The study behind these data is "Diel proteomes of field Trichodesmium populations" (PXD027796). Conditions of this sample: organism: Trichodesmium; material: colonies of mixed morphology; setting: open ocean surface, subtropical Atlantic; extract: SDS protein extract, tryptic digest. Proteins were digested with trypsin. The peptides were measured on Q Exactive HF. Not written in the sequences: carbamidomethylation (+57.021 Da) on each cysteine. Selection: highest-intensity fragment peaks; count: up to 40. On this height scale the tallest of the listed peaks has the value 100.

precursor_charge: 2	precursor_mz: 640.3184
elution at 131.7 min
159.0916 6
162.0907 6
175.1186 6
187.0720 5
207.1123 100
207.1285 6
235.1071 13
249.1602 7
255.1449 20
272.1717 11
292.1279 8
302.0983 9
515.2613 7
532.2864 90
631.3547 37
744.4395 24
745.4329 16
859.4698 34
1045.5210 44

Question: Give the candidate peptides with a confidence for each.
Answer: SFGEDIVPYPR
Certainty: 0.99

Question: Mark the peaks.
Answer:
- 175.1186: y1+
- 187.0720: internal GE
- 207.1123: a2+
- 235.1071: b2+
- 255.1449: y2-NH3+
- 272.1717: y2+
- 292.1279: b3+
- 302.0983: internal GED
- 515.2613: y4-NH3+
- 532.2864: y4+
- 631.3547: y5+
- 744.4395: y6+
- 859.4698: y7+
- 1045.5210: y9+

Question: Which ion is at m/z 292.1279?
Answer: The peak at m/z 292.1279 belongs to b3+, i.e. the first 3 residues (SFG), charge 1+.